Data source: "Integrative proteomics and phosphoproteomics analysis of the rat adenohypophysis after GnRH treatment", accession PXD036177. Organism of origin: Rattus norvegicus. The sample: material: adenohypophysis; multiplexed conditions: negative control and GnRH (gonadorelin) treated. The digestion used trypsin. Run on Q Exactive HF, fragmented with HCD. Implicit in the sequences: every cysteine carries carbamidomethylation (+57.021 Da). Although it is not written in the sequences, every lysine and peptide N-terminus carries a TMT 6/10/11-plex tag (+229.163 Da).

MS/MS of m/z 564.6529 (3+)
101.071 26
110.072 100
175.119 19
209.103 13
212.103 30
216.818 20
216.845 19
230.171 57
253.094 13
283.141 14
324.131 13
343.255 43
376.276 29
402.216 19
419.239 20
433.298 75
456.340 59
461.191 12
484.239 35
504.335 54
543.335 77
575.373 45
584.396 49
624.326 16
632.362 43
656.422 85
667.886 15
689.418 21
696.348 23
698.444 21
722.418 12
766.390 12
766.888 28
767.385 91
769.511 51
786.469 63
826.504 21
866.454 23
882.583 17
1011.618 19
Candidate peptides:
1. LIQNQVANYPFR | confident, 99%
Share of listed intensity explained: 35%
Order not fixed by the main ion series: N8-Y9, P10-F11
Ion assignments:
Imm-Q 101.071
y1 175.119
intact tag 230.171
y4-NH3^2 283.141
b1 343.255
y3-NH3 402.216
y3 419.239
b2 456.340
b3 584.396
y5 696.348
b4 698.444
y6 767.385
b5 826.504
y7 866.454